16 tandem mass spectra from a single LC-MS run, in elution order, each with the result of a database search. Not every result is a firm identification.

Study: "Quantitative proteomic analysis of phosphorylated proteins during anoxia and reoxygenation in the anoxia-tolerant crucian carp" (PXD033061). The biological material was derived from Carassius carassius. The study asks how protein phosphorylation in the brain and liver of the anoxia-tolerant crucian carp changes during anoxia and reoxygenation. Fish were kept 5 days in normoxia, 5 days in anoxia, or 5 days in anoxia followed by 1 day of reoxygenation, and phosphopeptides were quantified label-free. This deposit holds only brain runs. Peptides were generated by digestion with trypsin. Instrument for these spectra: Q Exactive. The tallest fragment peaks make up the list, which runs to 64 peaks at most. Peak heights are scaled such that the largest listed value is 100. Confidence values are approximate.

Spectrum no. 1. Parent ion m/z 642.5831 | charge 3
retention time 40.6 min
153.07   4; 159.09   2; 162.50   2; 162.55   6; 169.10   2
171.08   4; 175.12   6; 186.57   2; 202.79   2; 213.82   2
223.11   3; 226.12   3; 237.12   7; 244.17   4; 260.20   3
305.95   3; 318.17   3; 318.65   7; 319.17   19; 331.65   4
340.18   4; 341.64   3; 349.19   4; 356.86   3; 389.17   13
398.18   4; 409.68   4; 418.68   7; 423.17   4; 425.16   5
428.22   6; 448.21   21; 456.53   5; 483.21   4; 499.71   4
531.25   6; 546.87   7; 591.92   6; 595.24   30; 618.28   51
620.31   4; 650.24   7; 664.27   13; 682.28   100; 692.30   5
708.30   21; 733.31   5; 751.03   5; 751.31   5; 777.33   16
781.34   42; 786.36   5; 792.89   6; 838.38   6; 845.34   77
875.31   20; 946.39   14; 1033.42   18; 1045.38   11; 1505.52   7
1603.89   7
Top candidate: S(ph)RTTS(ph)LSSTYSM(ox)EGSR, probability 65%; or SRT(ph)TS(ph)LSSTYSM(ox)EGSR, probability 20%; or SRTT(ph)S(ph)LSSTYSM(ox)EGSR, probability 10%
Localization is not certain.
Ions assigned (first sequence):
y1	175.12
y3	319.17
y6^2	341.64
b7-98^2	398.18
y7^2	423.17
b3	425.16
b4-98	428.22
y4	448.21
y5-64	531.25
y5	595.24
y6-64	618.28
y6-18	664.27
y6	682.28
b6-98	708.30
y7	845.34
b7-18	875.31
y8	946.39
y9	1033.42

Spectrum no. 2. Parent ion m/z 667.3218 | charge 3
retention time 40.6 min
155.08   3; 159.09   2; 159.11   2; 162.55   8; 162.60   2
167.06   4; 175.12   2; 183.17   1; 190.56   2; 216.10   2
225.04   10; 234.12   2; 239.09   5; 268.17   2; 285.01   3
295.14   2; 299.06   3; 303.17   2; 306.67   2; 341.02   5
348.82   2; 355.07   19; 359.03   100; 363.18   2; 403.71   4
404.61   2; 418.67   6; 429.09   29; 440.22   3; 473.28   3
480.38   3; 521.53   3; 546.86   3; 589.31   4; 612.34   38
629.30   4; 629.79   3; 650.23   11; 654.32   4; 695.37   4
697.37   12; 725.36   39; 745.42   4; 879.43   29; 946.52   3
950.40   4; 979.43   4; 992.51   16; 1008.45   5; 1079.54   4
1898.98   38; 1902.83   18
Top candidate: AEERPAAPGLSQT(ph)PPSSPK, probability 85%
From protein: non-specific serine/threonine protein kinase (aak1b, A0A6P6KXD2)
Position in protein: 532-550
Ions assigned:
internal PGL	268.17
y6^2	306.67
b7^2	363.18
b9^2	440.22
y12-98^2	589.31
y6	612.34
y12-18^2	629.30
y12-17^2	629.79
b6	654.32
y7-98	695.37
b7	725.36
b9	879.43
b10	992.51
y9	1008.45
b11	1079.54

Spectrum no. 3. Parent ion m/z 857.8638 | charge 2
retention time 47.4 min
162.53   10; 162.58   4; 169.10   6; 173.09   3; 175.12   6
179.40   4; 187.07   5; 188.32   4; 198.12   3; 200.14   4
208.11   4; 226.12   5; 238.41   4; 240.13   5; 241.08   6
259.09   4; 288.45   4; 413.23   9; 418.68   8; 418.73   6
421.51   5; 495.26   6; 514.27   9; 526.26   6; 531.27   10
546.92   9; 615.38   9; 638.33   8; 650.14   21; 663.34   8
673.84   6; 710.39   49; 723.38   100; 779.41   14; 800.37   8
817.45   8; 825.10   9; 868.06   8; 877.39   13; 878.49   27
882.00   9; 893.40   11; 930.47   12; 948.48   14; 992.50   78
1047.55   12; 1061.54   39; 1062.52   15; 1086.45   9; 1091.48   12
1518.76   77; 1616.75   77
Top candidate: ATANS(ph)VDVS(ph)PVTTHR, probability 90%; or AT(ph)ANSVDVS(ph)PVTTHR, probability 10%
Localization is not certain.
From protein: Drebrin (dbn1, A0A6P6IUM6)
Position in protein: 302-316
Ions assigned (first sequence):
b2	173.09
y1	175.12
b3-18	226.12
y3	413.23
y4	514.27
b6-98	526.26
y6	710.39
y7-98	779.41
y7	877.39
y8-98	878.49
y9	1091.48

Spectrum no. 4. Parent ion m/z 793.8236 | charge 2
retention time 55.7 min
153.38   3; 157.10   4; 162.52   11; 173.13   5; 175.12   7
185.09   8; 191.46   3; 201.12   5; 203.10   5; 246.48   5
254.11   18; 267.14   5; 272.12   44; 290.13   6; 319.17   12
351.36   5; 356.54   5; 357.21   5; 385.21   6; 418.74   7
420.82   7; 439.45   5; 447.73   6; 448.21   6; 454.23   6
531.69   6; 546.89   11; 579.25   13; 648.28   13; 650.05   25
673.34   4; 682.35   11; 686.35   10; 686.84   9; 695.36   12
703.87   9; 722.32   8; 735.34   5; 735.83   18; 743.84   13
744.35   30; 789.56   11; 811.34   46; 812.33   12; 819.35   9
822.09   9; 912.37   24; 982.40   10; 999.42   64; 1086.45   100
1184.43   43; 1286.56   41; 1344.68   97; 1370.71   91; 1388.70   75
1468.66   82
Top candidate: TTSLSSTYS(ph)MEGSR, probability 98%
Ions assigned:
y1	175.12
b2-18	185.09
b2	203.10
b3-18	272.12
b3	290.13
y3	319.17
b4-18	385.21
y4	448.21
y5	579.25
y6-98	648.28
y7-98	811.34
y9-98	999.42
y10-98	1086.45
y10	1184.43
y12-98	1286.56

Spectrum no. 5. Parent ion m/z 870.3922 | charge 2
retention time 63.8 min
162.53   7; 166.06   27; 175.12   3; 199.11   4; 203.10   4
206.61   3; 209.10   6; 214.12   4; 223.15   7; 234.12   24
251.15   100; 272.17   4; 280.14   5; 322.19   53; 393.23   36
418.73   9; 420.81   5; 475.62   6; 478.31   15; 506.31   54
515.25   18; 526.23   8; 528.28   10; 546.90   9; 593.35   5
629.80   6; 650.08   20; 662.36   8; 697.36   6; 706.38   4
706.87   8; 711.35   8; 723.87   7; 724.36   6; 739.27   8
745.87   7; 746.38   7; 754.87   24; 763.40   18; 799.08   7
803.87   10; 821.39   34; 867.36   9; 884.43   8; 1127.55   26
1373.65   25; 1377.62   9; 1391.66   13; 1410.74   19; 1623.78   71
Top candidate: IHAALSS(ph)LKGS(ph)PTNSP, probability 90%; or IHAALS(ph)SLKGS(ph)PTNSP, probability 10%
Localization is not certain.
From protein: Tetratricopeptide repeat protein 39B (LOC113065793, A0A6P6M9Y5)
Position in protein: 569-584
Ions assigned (first sequence):
internal PT	199.11
y2	203.10
internal HA	209.10
a2	223.15
b2	251.15
internal HAA	280.14
b3	322.19
b4	393.23
a5	478.31
b5	506.31
y5	515.25
b6	593.35
b7-98	662.36
y7	739.27
y8	867.36
b11-98	1127.55
y14-98	1391.66

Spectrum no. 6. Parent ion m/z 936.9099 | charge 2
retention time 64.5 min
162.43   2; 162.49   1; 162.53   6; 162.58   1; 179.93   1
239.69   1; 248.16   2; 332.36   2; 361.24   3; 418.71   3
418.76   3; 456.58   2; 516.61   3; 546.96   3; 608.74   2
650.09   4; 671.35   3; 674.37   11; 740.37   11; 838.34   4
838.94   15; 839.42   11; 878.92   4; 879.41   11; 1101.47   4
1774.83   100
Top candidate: GISEQRS(ph)PPS(ph)PSELTK, probability 90%
Ions assigned:
y2	248.16
y3	361.24
b6	671.35
y6	674.37
b7-98	740.37
b7	838.34
b10-98	1101.47

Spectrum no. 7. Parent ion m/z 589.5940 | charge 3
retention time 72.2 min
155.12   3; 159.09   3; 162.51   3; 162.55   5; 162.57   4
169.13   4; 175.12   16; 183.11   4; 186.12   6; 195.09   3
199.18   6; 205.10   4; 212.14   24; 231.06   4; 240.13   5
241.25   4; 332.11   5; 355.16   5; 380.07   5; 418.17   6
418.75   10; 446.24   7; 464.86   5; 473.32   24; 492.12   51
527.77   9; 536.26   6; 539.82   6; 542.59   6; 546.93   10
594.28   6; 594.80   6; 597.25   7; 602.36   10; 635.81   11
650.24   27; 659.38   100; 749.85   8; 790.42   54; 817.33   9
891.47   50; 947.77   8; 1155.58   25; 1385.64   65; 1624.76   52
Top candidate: T(ph)SLDDTYTMGEGLKR, probability 60%; or TS(ph)LDDTYTMGEGIKR, probability 20%; or T(ph)SLDDTYTMGEGIKR, probability 20%
Ions assigned (first sequence):
y1	175.12
y8^2	446.24
y4	473.32
y9^2	527.77
y5	602.36
y11^2	635.81
y6	659.38
y7	790.42
y8	891.47
y10	1155.58
y12	1385.64

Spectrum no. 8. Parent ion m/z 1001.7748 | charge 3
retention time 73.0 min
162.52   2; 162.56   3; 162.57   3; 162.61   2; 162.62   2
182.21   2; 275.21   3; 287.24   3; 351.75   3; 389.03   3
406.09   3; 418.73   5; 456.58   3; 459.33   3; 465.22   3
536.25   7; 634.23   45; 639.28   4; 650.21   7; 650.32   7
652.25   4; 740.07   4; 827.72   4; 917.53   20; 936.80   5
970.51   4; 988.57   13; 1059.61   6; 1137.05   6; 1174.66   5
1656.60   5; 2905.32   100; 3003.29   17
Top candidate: (pyro)-QRGS(ph)AAPSTS(ph)EDAAADTANAAGQSSVALKK, probability 35%; or (pyro)-QRGS(ph)AAPS(ph)TSEDAAADTANAAGQSSVALKK, probability 30%; or (pyro)-QRGS(ph)AAPST(ph)SEDAAADTANAAGQSSVALKK, probability 20%
Localization is not certain.
From protein: Large neutral amino acids transporter small subunit 2 (LOC113105702, A0A6P6PPN3)
Position in protein: 7-36
Ions assigned (first sequence):
y2	275.21
y4	459.33
b5-98	465.22
b6-98	536.25
b6	634.23
b13-98^2	652.25
y9	917.53
y10	988.57
y11	1059.61
p	3003.29

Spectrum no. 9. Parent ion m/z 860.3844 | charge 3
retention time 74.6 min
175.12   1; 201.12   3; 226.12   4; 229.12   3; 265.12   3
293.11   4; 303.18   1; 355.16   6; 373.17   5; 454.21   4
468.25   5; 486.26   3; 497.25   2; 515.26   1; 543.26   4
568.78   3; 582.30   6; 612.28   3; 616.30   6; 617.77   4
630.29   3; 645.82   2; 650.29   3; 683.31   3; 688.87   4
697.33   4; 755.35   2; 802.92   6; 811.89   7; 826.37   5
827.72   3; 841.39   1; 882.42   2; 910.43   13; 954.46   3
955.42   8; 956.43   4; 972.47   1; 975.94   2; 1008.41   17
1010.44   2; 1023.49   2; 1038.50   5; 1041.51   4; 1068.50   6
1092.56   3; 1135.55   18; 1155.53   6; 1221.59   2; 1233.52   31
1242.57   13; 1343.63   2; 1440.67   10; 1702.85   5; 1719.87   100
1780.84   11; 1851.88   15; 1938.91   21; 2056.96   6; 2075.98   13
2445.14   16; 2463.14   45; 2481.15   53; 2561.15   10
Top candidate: EYLHSAGTIS(ph)PTSSLEEDKC(cam)FK, probability 99%
Ions assigned:
a2	265.12
b2	293.11
internal EDK-18	355.16
internal EDK	373.17
y3	454.21
internal PTSSL	486.26
a4	515.26
b4	543.26
y4	582.30
b5-18	612.28
b5	630.29
b6-18	683.31
y5	697.33
y13-98^2	755.35
y14-98^2	811.89
y6	826.37
p-98^3	827.72
b8-18	841.39
b9-18	954.46
y7	955.42
b9	972.47
y18-17^2	1010.44
y19-98^2	1038.50
b10-98	1041.51
y8	1068.50
y9	1155.53
y10	1242.57
y11	1343.63
y12	1440.67
y16-98	1780.84
y17-98	1851.88
y18-98	1938.91
y19-98	2075.98

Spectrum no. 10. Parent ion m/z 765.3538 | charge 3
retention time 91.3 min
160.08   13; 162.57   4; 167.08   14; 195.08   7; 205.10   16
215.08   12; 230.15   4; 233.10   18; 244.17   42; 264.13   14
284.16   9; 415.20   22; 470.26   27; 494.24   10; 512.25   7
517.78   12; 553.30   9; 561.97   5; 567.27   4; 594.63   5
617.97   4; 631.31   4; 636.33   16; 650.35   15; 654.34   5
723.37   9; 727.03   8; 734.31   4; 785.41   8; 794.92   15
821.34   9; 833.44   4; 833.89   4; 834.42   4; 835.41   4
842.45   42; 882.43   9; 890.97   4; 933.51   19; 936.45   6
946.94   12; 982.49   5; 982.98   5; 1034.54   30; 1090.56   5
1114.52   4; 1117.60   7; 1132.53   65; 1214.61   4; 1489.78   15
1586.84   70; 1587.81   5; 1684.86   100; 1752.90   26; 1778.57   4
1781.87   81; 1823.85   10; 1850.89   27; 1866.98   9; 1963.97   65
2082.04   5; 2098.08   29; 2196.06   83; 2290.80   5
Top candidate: MTIS(ph)PPPETKPTLS(ph)PSPEPK, probability 80%; or MTIS(ph)PPPETKPTLSPS(ph)PEPK, probability 15%
Localization is not certain.
From protein: Uncharacterized protein LOC113116427 (LOC113116427, A0A6P6R3P4)
Position in protein: 532-551
Ions assigned (first sequence):
a2	205.10
b2-18	215.08
internal TK	230.15
b2	233.10
y2	244.17
b4-98	415.20
y4	470.26
b5-98	512.25
y10-98^2	517.78
internal PPETK	553.30
y6-18	636.33
internal PPPETK	650.35
y6	654.34
y7-98	723.37
y7	821.34
b8-98	835.41
y16-98^2	842.45
y16-18^2	882.43
b9-98	936.45
y18-98^2	982.49
y10-98	1034.54
y10-18	1114.52
y10	1132.53
y14-98	1489.78
y15-98	1586.84
y16	1781.87
b17-98	1823.85
y17-98	1850.89
y18-98	1963.97

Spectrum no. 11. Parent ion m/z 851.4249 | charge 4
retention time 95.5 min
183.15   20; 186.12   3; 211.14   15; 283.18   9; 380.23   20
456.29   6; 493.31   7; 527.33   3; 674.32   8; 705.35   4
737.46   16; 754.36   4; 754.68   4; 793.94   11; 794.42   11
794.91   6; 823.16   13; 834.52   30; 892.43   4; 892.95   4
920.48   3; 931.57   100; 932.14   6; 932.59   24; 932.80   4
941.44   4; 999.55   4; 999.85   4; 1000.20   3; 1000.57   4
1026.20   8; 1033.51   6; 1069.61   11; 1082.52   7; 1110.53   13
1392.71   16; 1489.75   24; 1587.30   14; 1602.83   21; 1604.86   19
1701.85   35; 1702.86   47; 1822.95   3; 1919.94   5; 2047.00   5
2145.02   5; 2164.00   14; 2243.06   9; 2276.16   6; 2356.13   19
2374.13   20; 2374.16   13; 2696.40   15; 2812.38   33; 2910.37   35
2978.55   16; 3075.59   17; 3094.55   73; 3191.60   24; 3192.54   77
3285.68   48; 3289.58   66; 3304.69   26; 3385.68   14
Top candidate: LPPGKPSAGDVNRPFS(ph)PPVHSSS(ph)PPPLAPLAR, probability 45%; or LPPGKPSAGDVNRPFS(ph)PPVHS(ph)SSPPPLAPLAR, probability 25%; or LPPGKPSAGDVNRPFS(ph)PPVHSS(ph)SPPPLAPLAR, probability 15%
Localization is not certain.
From protein: SH3-containing GRB2-like protein 3-interacting protein 1 isoform X1 (sgip1a, A0A6P6PIR6)
Position in protein: 583-614
Ions assigned (first sequence):
a2	183.15
internal GK	186.12
b2	211.14
internal PGK	283.18
internal PPGK	380.23
y4	456.29
b5	493.31
y5	527.33
y13^2	705.35
y7	737.46
y8	834.52
b10	920.48
y9	931.57
b16-98	1602.83
y16	1702.86
b23-98	2374.13
y27-98	2812.38
y27	2910.37
y30-98	3094.55
y31-98	3191.60
y30	3192.54
y31	3289.58

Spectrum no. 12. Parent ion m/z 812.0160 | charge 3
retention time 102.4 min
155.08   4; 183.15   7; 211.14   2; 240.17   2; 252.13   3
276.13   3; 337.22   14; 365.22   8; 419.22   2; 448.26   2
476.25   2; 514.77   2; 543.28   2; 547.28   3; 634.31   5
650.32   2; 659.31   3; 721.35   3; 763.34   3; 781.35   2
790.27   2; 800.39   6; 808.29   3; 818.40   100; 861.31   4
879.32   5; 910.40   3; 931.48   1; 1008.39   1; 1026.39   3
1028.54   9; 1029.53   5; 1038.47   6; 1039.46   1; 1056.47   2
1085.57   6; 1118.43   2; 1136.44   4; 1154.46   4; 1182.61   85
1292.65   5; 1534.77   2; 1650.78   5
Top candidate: S(ph)ASTS(ph)PSQAFQPGPIPSSGAGSQK, probability 25%; or SASTS(ph)PS(ph)QAFQPGPIPSSGAGSQK, probability 20%; or SAS(ph)TS(ph)PSQAFQPGPIPSSGAGSQK, probability 20%; or SAST(ph)S(ph)PSQAFQPGPIPSSGAGSQK, probability 10%
Localization is not certain.
Ions assigned (first sequence):
internal PG	155.08
internal PI-28	183.15
internal PI	211.14
internal PGP	252.13
internal FQ	276.13
internal PGPI	365.22
y4	419.22
y11^2	514.77
y12^2	543.28
y6	547.28
y7	634.31
internal PSQAFQ	659.31
y8	721.35
y9-18	800.39
b8-98	808.29
y9	818.40
b9-98	879.32
y10	931.48
b10-98	1026.39
y11	1028.54
y12	1085.57
b11-98	1154.46
y13	1182.61
y14-18	1292.65

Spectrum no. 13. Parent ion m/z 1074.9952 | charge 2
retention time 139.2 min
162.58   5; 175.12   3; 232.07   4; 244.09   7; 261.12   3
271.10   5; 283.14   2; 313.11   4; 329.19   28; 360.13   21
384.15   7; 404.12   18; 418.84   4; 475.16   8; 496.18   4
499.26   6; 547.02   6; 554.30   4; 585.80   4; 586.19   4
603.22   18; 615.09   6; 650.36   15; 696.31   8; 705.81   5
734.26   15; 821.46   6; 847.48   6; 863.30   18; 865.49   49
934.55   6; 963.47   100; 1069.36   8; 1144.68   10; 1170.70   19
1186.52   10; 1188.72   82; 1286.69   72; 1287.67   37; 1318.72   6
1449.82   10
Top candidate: DQC(cam)AQMEPLLPAVVTS(ph)PGR, probability 95%
From protein: Anion exchange protein (LOC113052925, A0A6P6KLQ0)
Position in protein: 5-23
Ions assigned:
y1	175.12
internal C(cam)A	232.07
b2	244.09
y3	329.19
internal QC(cam)A	360.13
b3	404.12
b4	475.16
y5-98	499.26
b5-17	586.19
b5	603.22
y6	696.31
b6	734.26
b7	863.30
y9-98	865.49
y9	963.47
b10	1186.52
y12-98	1188.72
y12	1286.69

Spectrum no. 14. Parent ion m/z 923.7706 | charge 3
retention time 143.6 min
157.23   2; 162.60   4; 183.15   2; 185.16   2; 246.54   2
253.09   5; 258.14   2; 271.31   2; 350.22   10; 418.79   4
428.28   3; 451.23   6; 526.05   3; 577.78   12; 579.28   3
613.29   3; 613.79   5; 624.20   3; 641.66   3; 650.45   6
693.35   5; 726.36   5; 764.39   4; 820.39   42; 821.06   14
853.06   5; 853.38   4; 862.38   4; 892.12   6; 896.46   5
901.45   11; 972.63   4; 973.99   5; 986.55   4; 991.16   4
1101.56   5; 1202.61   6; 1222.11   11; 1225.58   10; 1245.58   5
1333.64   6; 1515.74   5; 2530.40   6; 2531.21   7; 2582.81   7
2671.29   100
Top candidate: VIHDNFGIEEALMTTVHAYT(ph)ATQK, probability 60%; or VIHDNFGIEEALMTTVHAYTAT(ph)QK, probability 40%
Localization is not certain.
From protein: Glyceraldehyde-3-phosphate dehydrogenase (LOC113059250, A0A6P6LIX5)
Position in protein: 163-186
Ions assigned (first sequence):
a2	185.16
y2-17	258.14
b3	350.22
y8-98^2	451.23
b10^2	577.78
b5	579.28
b11^2	613.29
y6-98	693.35
b6	726.36
y7-98	764.39
y7	862.38
b8	896.46
y8-98	901.45
y10-98	1101.56
y11-98	1202.61
b11	1225.58
y12-98	1333.64

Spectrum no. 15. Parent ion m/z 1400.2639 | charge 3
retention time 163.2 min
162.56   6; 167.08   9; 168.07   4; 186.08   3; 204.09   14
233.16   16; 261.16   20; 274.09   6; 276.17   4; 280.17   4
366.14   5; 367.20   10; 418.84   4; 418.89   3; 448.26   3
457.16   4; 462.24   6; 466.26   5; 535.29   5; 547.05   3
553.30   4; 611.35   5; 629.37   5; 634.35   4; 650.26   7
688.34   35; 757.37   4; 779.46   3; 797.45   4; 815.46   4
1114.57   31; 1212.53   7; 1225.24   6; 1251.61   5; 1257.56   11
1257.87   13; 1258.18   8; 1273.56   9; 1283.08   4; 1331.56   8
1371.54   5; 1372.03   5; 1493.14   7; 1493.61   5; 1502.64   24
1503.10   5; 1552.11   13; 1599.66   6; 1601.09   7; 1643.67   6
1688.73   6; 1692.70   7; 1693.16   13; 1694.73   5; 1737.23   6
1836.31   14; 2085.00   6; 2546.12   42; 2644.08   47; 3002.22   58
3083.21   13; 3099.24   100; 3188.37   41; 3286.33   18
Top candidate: FLAPSISVSVPEDDPYHS(ph)DEEYYEHPLFS(ph)PEWTR, probability 35%; or FLAPSISVSVPEDDPYHSDEEYY(ph)EHPLFS(ph)PEWTR, probability 30%; or FLAPSISVSVPEDDPYHSDEEY(ph)YEHPLFS(ph)PEWTR, probability 20%; or FLAPSISVSVPEDDPY(ph)HSDEEYYEHPLFS(ph)PEWTR, probability 5%
Localization is not certain.
Ions assigned (first sequence):
a2	233.16
b2	261.16
y2	276.17
internal PEDD	457.16
y3	462.24
b6-18	611.35
b6	629.37
y5	688.34
y6-98	757.37
b8-18	797.45
b8	815.46
y9-98	1114.57
y9	1212.53
y10-98	1251.61
y20^2	1371.54
y26-98^2	1643.67
y20-98	2644.08
y26-98	3286.33

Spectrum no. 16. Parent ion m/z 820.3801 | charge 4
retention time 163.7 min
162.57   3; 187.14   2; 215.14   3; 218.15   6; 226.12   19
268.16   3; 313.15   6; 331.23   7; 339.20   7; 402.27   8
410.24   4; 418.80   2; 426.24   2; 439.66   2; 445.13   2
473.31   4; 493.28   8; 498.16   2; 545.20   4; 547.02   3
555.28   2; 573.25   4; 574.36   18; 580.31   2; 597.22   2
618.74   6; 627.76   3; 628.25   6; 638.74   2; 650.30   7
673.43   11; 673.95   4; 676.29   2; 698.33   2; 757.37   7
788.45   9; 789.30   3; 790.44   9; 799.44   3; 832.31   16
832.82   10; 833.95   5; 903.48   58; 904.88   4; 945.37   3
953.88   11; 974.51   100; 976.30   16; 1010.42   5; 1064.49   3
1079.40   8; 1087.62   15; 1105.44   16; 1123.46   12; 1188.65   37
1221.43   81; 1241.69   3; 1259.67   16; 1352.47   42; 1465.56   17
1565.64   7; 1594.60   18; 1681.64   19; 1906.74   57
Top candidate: HSHM(ox)S(ph)SSGSINMLESPQLATLADDVTAALAK, probability 25%; or HSHM(ox)SS(ph)SGSINMLESPQLATLADDVTAALAK, probability 20%; or HS(ph)HM(ox)SSSGSINMLESPQLATLADDVTAALAK, probability 20%; or HSHM(ox)SSS(ph)GSINMLESPQLATLADDVTAALAK, probability 20%
Localization is not certain.
Ions assigned (first sequence):
internal TL-28	187.14
internal TL	215.14
y2	218.15
internal PQ	226.12
internal SPQ	313.15
y3	331.23
internal PQL	339.20
y4	402.27
internal PQLA	410.24
internal SPQL	426.24
b8-18^2	445.13
y5	473.31
b10-18^2	545.20
y6	574.36
b12-98^2	627.76
y7	673.43
b18^3	673.95
y8	788.45
b14-17^2	789.30
y16-18^2	790.44
y16^2	799.44
b15-18^2	832.31
y17-18^2	833.95
y9	903.48
b17-98^2	904.88
b17-17^2	945.37
b17^2	953.88
y10	974.51
b9-18	976.30
b18^2	1010.42
b11-98	1123.46
y12	1188.65
b11	1221.43
y13	1259.67
b12	1352.47
b13	1465.56
b14	1594.60
b15	1681.64
b17	1906.74